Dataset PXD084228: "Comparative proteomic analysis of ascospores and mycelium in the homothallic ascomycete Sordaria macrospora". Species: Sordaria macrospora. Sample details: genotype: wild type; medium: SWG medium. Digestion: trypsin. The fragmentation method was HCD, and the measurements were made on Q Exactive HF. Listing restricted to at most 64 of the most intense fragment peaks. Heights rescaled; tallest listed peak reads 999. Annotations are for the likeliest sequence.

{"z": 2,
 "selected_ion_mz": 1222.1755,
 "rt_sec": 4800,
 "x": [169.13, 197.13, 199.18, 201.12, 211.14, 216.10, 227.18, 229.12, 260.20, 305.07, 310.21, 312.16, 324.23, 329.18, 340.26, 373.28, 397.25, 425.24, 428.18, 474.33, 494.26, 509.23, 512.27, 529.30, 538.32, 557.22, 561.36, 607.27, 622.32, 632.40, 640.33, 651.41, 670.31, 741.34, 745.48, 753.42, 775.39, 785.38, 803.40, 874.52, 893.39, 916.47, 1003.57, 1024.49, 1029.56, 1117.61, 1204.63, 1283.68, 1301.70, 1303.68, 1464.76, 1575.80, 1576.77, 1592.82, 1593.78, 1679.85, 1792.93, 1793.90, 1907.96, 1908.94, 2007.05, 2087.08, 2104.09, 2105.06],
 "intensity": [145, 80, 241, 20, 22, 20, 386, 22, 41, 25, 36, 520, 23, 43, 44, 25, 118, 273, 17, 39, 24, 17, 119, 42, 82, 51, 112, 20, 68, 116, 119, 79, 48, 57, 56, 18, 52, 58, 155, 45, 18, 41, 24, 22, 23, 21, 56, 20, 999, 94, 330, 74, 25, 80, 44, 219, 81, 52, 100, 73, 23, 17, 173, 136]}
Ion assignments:
260.20,y2
373.28,y3
474.33,y4
561.36,y5
632.40,y6
745.48,y7
874.52,y8
1003.57,y9
1117.61,y10
1204.63,y11
1301.70,y12
1464.76,y13
1592.82,y14
1679.85,y15
1792.93,y16
1907.96,y17
2007.05,y18
2104.09,y19
227.18,b2
340.26,b3
651.41,b6
1283.68,y12-18
1575.80,y14-17
2087.08,y19-17
199.18,a2
169.13,internal PV-28
197.13,internal PV
201.12,internal LS
211.14,internal IP
216.10,internal SQ
229.12,internal DL
310.21,internal IPV
312.16,internal PVD
324.23,internal LIP
329.18,internal LSQ
425.24,internal IPVD
428.18,internal PSNE
512.27,internal PVDLS
557.22,internal PSNEE
640.33,internal PVDLSQ
670.31,internal PSNEEL
Candidate sequences:
* ILIPVDLSQYPSNEELASTLLK (prob. 99%)
Modifications: none
Elemental formula: C111H183N25O36
Error: +4.4 ppm
Share of listed intensity explained: 80%
Bond coverage: 19 of 21
Protein match: ATP citrate synthase (acl2, A0A8S8ZNP2)
Precursor neutral mass: 2442.336 Da
Stretches of unproven order: L21-K22